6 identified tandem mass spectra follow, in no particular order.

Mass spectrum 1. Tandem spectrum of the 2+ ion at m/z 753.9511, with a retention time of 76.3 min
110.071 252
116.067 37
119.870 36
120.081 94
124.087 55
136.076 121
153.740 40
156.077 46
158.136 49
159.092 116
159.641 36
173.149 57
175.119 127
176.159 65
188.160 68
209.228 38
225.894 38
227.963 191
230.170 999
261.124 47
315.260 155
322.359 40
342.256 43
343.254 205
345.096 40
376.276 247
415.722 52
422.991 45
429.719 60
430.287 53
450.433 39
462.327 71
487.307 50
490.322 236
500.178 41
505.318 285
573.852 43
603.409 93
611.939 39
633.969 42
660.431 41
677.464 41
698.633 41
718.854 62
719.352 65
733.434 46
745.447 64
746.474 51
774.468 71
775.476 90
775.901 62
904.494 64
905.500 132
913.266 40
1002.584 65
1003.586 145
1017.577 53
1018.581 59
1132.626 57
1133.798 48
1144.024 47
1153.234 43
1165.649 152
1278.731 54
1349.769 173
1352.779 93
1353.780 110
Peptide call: [TMT6plex]-LFIGNLDEK[TMT6plex]
Match confidence: 99%
Protein match: RNA-binding protein lark (lark, Q94901)
Precursor neutral mass: 1505.888 Da
Stretches of unproven order: L6-D7
Identified fragments:
y1 +K[TMT6plex]	376.276
y2 +E	505.318
y4 +LD	733.434
y6 +GN	904.494
y7 +I	1017.577
b1 +[TMT6plex]-L	343.254
b2 +F	490.322
b3 +I	603.409
b4 +G	660.431
b5 +N	774.468
b7 +LD	1002.584
y2-18	487.307
y5-17^2	415.722
a1	315.260
a2	462.327
a5	746.474
imm. F	120.081
whole tag	230.170
y7 13C	1018.581

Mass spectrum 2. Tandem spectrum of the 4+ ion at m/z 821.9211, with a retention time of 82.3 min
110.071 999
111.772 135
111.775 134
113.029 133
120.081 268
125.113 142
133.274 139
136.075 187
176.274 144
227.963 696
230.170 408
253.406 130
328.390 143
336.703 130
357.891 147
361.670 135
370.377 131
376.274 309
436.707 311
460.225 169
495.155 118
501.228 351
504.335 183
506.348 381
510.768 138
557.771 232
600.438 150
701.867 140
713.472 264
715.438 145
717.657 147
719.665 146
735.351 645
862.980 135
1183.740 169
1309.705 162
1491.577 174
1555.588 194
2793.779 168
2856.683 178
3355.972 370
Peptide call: [TMT6plex]-DDFQHELNEYGYDFVGDK[TMT6plex]PVVLAR
Match confidence: 90%
Precursor neutral mass: 3283.655 Da
Stretches of unproven order: D1-D2, F3-Q4, N8-D13, F14-V15, G16-D17, K18-R24
Identified fragments:
y7^2	506.348
y9 +GD	1183.740
y11^2 +FV	715.438
b2 +[TMT6plex]-DD	460.225
b4 +FQ	735.351
b5^2 +H	436.707
b6^2 +E	501.228
b7^2 +L	557.771
imm. H	110.071
imm. F	120.081
imm. Y	136.075
whole tag	230.170

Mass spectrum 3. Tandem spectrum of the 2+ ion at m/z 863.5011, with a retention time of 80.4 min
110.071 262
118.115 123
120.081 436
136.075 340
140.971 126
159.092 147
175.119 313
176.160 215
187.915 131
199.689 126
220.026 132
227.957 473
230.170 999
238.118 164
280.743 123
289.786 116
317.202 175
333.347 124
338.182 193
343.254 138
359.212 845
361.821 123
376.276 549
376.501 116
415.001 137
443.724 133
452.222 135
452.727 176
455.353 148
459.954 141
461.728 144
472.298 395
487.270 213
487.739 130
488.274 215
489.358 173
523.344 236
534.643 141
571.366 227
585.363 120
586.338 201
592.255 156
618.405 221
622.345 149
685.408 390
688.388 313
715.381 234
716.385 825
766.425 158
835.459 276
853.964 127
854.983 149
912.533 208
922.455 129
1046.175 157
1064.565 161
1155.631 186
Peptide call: [TMT6plex]-EIVNLNQYFK[TMT6plex]
Match confidence: 99%
Protein match: TBC1 domain family member 23 (TBC1D23, Q9VPW9)
Precursor neutral mass: 1724.988 Da
Stretches of unproven order: L5-N6, Q7-Y8
Identified fragments:
y1 +K[TMT6plex]	376.276
y2 +F	523.344
y7	1155.631
b1 +[TMT6plex]-E	359.212
b2 +I	472.298
b3 +V	571.366
b4 +N	685.408
b6 +LN	912.533
parent-17^2	854.983
imm. F	120.081
imm. Y	136.075
whole tag	230.170

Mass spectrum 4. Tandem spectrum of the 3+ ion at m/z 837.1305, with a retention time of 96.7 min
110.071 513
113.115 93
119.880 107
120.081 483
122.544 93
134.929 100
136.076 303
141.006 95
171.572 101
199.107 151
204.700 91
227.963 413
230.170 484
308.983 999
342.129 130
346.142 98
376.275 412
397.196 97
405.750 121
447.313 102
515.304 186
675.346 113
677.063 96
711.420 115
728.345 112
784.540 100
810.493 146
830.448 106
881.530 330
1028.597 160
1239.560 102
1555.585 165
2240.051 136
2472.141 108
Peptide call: [TMT6plex]-VADPVVAFC[Carbamidomethyl]ETVVETSSLK[TMT6plex]
Match confidence: 90%
Protein match: 116 kDa U5 small nuclear ribonucleoprotein component (Dmel\CG4849, Q9VAX8)
Precursor neutral mass: 2508.370 Da
Stretches of unproven order: V1-D3, P4-V5, C9-L18
Identified fragments:
y1 +K[TMT6plex]	376.275
b3 +[TMT6plex]-VAD	515.304
b5 +PV	711.420
b6 +V	810.493
b7 +A	881.530
b8 +F	1028.597
imm. F	120.081
whole tag	230.170

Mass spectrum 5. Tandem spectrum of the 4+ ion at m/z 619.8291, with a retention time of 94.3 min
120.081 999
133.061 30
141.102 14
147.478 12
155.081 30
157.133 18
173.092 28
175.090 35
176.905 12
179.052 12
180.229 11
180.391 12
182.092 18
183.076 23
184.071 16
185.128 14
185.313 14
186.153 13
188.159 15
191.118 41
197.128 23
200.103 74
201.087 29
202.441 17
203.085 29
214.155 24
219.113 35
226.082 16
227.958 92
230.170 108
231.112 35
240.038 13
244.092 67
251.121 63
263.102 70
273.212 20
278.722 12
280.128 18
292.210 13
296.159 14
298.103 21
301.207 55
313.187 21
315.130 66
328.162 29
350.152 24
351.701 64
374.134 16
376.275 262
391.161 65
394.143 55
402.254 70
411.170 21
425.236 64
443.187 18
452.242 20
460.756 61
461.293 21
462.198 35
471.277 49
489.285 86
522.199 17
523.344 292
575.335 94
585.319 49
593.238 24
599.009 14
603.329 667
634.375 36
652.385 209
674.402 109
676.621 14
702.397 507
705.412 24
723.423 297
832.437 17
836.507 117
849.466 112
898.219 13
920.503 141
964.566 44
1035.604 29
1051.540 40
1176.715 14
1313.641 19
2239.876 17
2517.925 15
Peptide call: [TMT6plex]-ATSNVFAMFDQAQIAEFK[TMT6plex]
Match confidence: 99%
Protein match: Myosin regulatory light chain sqh (sqh, P40423)
Precursor neutral mass: 2475.287 Da
Stretches of unproven order: F9-D10
Identified fragments:
y1 +K[TMT6plex]	376.275
y2 +F	523.344
y3 +E	652.385
y4 +A	723.423
y5 +I	836.507
y6 +Q	964.566
y7 +A	1035.604
b1 +[TMT6plex]-A	301.207
b2 +T	402.254
b3 +S	489.285
b4 +N	603.329
b5 +V	702.397
b6 +F	849.466
b7 +A	920.503
b8 +M	1051.540
b10 +FD	1313.641
y3-18	634.375
y4-18	705.412
b3-18	471.277
b4-18	585.319
b6-17	832.437
a1	273.212
a3	461.293
a4	575.335
a5	674.402
IA-28 internal	157.133
AE-28 internal	173.092
AM-28 internal	175.090
AE-18 internal	183.076
IA internal	185.128
FA-28 internal	191.118
QA internal	200.103
AE internal	201.087
AM internal	203.085
FA internal	219.113
DQ internal	244.092
FD internal	263.102
AQI internal	313.187
DQA internal	315.130
QAQ internal	328.162
FAM internal	350.152
FDQ internal	391.161
MFD internal	394.143
DQAQ internal	443.187
FDQA internal	462.198
MFDQ internal	522.199
imm. F	120.081
whole tag	230.170

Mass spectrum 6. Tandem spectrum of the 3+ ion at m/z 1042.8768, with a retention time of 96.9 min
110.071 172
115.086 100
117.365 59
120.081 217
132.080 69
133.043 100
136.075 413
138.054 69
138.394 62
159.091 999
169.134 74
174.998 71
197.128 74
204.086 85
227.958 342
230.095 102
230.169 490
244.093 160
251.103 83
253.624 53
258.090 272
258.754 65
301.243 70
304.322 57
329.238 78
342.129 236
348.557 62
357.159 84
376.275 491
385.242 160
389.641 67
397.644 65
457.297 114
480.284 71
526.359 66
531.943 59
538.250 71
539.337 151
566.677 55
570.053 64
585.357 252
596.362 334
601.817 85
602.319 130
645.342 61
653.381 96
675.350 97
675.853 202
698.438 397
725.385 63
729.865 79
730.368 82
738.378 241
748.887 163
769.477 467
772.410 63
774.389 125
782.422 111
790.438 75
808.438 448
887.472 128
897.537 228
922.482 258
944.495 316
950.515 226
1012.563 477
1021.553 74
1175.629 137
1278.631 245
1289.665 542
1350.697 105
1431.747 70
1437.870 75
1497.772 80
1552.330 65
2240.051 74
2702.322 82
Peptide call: [TMT6plex]-VQQLAQDYNWIIFPC[Carbamidomethyl]VNPDGYK[TMT6plex]
Match confidence: 99%
Precursor neutral mass: 3125.609 Da
Stretches of unproven order: W10-F13, P14-C15, P18-D19
Identified fragments:
y1 +K[TMT6plex]	376.275
y2 +Y	539.337
y3 +G	596.362
y5 +PD	808.438
y6 +N	922.482
y7 +V	1021.553
y9 +PC[Carbamidomethyl]	1278.631
b1 +[TMT6plex]-V	329.238
b2 +Q	457.297
b3 +Q	585.357
b4 +L	698.438
b5 +A	769.477
b6 +Q	897.537
b7 +D	1012.563
b8 +Y	1175.629
b9 +N	1289.665
y5-18	790.438
a1	301.243
PC[Carbamidomethyl]-28 internal	230.095
QD internal	244.093
PC[Carbamidomethyl] internal	258.090
PC[Carbamidomethyl]V internal	357.159
imm. F	120.081
imm. C(cam)	133.043
imm. Y	136.075
imm. W	159.091
whole tag	230.169

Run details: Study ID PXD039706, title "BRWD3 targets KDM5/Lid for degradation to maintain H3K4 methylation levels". Sample: Drosophila melanogaster. Sample conditions: material: embryos; time: 18-24 h after egg laying; extract: anti-HA immunoprecipitation; mixed conditions: BRWD3-HA IP and Oregon-R control IP, 3 replicates each. Enzyme used for proteolysis: trypsin. Instrument used: Orbitrap Fusion. Fragmentation used: HCD.